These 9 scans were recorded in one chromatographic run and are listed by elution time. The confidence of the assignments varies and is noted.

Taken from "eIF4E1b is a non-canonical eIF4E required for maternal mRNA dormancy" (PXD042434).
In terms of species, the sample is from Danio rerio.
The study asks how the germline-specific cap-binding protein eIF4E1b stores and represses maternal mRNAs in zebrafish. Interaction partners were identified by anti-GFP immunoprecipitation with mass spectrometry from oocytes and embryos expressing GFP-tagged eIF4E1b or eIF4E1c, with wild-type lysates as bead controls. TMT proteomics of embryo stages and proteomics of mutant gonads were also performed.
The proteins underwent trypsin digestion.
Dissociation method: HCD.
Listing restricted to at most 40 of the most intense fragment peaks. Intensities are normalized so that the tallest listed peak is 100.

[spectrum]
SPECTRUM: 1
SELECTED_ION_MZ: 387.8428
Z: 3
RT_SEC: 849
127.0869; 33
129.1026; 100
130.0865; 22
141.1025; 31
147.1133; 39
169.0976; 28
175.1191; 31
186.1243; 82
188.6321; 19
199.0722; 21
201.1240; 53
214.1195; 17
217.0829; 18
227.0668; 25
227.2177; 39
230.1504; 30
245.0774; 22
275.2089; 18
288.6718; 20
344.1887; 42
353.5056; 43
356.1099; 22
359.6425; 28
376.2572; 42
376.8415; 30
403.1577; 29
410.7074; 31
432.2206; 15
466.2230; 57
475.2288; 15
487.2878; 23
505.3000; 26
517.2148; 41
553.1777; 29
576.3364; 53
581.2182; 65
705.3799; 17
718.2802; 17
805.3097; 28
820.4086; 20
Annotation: 175.1191 [y1] | 359.6425 [y5^2] | 403.1577 [y6^2] | 432.2206 [y3] | 517.2148 [y8^2] | 581.2182 [y4] | 718.2802 [y5] | 805.3097 [y6]
Sequence: KDLSHC[+45.9877]QER, 0.90

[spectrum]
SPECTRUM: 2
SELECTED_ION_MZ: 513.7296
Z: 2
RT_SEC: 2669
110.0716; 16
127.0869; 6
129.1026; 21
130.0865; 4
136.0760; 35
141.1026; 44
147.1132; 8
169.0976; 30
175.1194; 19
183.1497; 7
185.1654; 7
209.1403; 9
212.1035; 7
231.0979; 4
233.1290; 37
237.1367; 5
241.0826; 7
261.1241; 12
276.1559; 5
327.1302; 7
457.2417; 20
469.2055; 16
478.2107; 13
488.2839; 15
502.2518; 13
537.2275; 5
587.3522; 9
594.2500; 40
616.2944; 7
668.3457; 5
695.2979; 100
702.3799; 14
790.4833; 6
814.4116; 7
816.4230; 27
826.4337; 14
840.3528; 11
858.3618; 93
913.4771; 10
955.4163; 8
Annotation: 136.0760 [imm Y] | 141.1026 [a2] | 169.0976 [b2] | 175.1194 [y1] | 233.1290 [internal PY-CO] | 261.1241 [internal PY] | 469.2055 [y8-H2O^2] | 478.2107 [y8^2] | 537.2275 [y4] | 594.2500 [y5] | 695.2979 [y6] | 840.3528 [y7-H2O] | 858.3618 [y7] | 955.4163 [y8]
Sequence: APYTGC[+45.9877]NVR, 0.90

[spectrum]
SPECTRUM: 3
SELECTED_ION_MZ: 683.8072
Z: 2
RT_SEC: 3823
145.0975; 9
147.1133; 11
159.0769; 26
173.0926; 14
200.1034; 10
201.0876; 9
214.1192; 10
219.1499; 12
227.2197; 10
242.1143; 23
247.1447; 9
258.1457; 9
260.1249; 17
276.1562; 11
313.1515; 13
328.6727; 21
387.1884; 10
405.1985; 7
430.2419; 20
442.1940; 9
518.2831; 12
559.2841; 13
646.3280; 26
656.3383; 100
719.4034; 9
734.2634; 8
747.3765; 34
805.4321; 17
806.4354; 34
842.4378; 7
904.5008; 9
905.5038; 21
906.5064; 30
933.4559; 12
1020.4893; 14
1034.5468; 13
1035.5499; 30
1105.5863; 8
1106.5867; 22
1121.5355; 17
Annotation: no ion series assigned
Sequence: not identified

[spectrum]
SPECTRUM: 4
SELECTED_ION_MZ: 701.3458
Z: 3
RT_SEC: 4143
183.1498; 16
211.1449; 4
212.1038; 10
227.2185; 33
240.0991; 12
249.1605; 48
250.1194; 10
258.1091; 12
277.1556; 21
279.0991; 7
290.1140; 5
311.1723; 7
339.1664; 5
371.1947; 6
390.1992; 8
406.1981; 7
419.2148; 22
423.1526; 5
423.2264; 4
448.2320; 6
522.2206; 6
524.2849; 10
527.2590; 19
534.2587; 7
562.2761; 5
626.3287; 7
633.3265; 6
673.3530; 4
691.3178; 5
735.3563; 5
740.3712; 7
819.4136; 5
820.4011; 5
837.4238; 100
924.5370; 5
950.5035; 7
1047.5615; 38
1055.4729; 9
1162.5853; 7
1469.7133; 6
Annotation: 183.1498 [internal PL-CO] | 211.1449 [internal PL] | 212.1038 [internal PN] | 240.0991 [internal EQ-H2O] | 249.1605 [a2] | 258.1091 [internal EQ] | 277.1556 [b2] | 279.0991 [internal YD] | 311.1723 [internal PNV] | 371.1947 [internal LEQ] | 390.1992 [y3] | 406.1981 [b3] | 419.2148 [y7^2] | 423.1526 [internal GSYD] | 423.2264 [internal DPLP] | 448.2320 [internal PNVH] | 524.2849 [y9^2] | 527.2590 [y4] | 534.2587 [b4] | 562.2761 [internal PNVHN] | 626.3287 [y5] | 633.3265 [b5] | 691.3178 [internal PNVHNE] | 735.3563 [y13^2] | 740.3712 [y6] | 819.4136 [y7-H2O] | 820.4011 [y7-NH3] | 837.4238 [y7] | 950.5035 [y8] | 1047.5615 [y9] | 1055.4729 [b9] | 1162.5853 [y10] | 1469.7133 [y13]
Sequence: YLEQVGSYDPLPNVHNEK, 0.75

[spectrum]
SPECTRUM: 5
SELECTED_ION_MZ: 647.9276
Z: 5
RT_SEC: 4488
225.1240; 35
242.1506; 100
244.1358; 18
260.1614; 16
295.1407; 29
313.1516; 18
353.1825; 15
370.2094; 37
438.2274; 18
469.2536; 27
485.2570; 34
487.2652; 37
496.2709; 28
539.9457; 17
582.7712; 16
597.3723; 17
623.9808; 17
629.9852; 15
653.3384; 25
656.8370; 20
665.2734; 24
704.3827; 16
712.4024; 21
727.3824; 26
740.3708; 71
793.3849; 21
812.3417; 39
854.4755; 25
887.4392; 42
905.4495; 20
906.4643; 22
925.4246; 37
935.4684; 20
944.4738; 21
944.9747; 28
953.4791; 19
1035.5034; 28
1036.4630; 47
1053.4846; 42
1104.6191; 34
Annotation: no ion series assigned
Sequence: unassigned

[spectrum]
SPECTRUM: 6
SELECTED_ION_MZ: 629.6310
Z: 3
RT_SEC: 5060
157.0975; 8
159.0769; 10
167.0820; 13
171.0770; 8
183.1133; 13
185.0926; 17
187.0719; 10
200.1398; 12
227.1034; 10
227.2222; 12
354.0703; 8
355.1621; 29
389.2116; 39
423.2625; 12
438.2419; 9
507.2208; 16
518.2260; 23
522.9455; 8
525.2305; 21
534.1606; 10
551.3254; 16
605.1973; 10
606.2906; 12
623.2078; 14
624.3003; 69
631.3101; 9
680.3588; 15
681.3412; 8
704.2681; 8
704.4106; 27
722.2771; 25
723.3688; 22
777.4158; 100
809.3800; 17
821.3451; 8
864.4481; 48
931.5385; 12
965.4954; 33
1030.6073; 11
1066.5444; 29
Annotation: 157.0975 [internal SP-CO] | 159.0769 [a2] | 167.0820 [internal SP-H2O] | 185.0926 [internal SP] | 187.0719 [b2] | 227.1034 [internal PE] | 354.0703 [b3] | 355.1621 [internal PEQ] | 389.2116 [y6^2] | 423.2625 [y3] | 518.2260 [internal PEQY] | 525.2305 [b6-H3PO4] | 534.1606 [b5-H2O] | 551.3254 [y4] | 605.1973 [b6-H2O] | 623.2078 [b6] | 624.3003 [b7-H3PO4] | 631.3101 [internal PEQYI] | 680.3588 [y5] | 704.2681 [b7-H2O] | 722.2771 [b7] | 723.3688 [b8-H3PO4] | 777.4158 [y6] | 821.3451 [b8] | 864.4481 [y7] | 965.4954 [y8] | 1066.5444 [y9]
Sequence: ADS(+79.97)PTAVVTTSPEQYIK, 0.98

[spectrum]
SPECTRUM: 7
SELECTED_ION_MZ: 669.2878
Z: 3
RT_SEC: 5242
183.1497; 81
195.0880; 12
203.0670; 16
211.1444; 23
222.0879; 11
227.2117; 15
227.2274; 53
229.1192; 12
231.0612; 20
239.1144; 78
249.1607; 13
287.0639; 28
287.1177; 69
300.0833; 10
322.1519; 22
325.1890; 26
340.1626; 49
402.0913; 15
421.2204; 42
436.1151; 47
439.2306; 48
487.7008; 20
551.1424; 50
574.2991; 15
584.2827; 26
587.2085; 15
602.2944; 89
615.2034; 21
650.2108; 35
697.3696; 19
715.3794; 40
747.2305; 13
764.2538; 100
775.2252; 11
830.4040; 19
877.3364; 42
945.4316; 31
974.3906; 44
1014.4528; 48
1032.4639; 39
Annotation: 183.1497 [internal PI-CO] | 203.0670 [internal DS] | 211.1444 [internal PI] | 229.1192 [internal ID] | 231.0612 [internal DD] | 239.1144 [b2] | 287.0639 [internal C[+45.9877]H] | 287.1177 [y2] | 322.1519 [b3-H2O] | 325.1890 [internal PIN] | 340.1626 [b3] | 402.0913 [internal DC[+45.9877]H] | 421.2204 [b4-H2O] | 436.1151 [y3] | 439.2306 [b4] | 487.7008 [y8^2] | 551.1424 [y4] | 574.2991 [a5] | 584.2827 [b5-H2O] | 602.2944 [b5] | 650.2108 [y5] | 697.3696 [b6-H2O] | 715.3794 [b6] | 747.2305 [y6-NH3] | 764.2538 [y6] | 830.4040 [b7] | 877.3364 [y7] | 945.4316 [b8] | 974.3906 [y8] | 1014.4528 [b9-H2O] | 1032.4639 [b9]
Sequence: THTVYIDDSPINVDC[+45.9877]HM, 0.90

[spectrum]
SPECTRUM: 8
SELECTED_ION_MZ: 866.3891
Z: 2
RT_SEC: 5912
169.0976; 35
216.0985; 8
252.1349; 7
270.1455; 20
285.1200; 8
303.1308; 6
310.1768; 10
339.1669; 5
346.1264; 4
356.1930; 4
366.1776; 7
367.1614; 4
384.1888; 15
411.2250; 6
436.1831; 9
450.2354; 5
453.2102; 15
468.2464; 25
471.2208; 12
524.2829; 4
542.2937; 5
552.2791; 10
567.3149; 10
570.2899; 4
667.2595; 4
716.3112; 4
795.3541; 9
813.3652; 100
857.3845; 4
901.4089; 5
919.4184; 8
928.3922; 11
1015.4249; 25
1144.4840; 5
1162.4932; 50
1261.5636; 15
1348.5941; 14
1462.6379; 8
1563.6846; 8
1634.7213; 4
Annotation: 169.0976 [b2] | 216.0985 [internal TN] | 252.1349 [b3-H2O] | 270.1455 [b3] | 285.1200 [internal TNS-H2O] | 303.1308 [internal TNS] | 310.1768 [y2] | 346.1264 [internal PC[+45.9877]V] | 356.1930 [a4] | 366.1776 [b4-H2O] | 367.1614 [b4-NH3] | 384.1888 [b4] | 411.2250 [y3] | 450.2354 [y4-H2O] | 453.2102 [b5-H2O] | 468.2464 [y4] | 471.2208 [b5] | 542.2937 [a6] | 552.2791 [b6-H2O] | 567.3149 [y5] | 570.2899 [b6] | 667.2595 [internal PC[+45.9877]VGTY] | 716.3112 [y6] | 795.3541 [y7-H2O] | 813.3652 [y7] | 857.3845 [p-H2O^2] | 901.4089 [b9-H2O] | 919.4184 [b9] | 928.3922 [y8] | 1015.4249 [y9] | 1144.4840 [y10-H2O] | 1162.4932 [y10] | 1261.5636 [y11] | 1348.5941 [y12] | 1462.6379 [y13] | 1563.6846 [y14] | 1634.7213 [y15]
Sequence: PATNSVFSDPC[+45.9877]VGTYK, 0.90

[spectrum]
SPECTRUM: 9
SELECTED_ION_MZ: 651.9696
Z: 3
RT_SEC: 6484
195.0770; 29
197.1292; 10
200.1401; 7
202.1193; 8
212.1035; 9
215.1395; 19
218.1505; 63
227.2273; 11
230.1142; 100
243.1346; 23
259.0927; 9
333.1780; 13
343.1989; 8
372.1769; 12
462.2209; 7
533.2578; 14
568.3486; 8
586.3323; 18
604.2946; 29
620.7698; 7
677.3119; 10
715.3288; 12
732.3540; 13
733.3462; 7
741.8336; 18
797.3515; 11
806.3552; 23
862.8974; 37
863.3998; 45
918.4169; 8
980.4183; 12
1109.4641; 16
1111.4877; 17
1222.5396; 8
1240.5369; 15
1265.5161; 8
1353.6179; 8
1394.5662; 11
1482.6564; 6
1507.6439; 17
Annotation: 200.1401 [y2-H2O] | 202.1193 [a2] | 212.1035 [b2-H2O] | 215.1395 [internal LE-CO] | 218.1505 [y2] | 230.1142 [b2] | 243.1346 [internal LE] | 259.0927 [internal EE] | 333.1780 [y3] | 343.1989 [b3] | 372.1769 [internal LEE] | 462.2209 [y4] | 533.2578 [y5] | 604.2946 [y6] | 620.7698 [y11^2] | 677.3119 [y12^2] | 715.3288 [y7-NH3] | 732.3540 [y7] | 741.8336 [y13^2] | 797.3515 [y14-H2O^2] | 806.3552 [y14^2] | 862.8974 [y15^2] | 863.3998 [y15^2 M+1] | 918.4169 [y16-NH3^2] | 980.4183 [b8] | 1109.4641 [b9] | 1222.5396 [b10] | 1240.5369 [y11] | 1353.6179 [y12] | 1482.6564 [y13]
Sequence: TQLEELEDELQAAEDAK with a sodium ion in place of a proton (+21.982 Da) (unlocalised), 0.90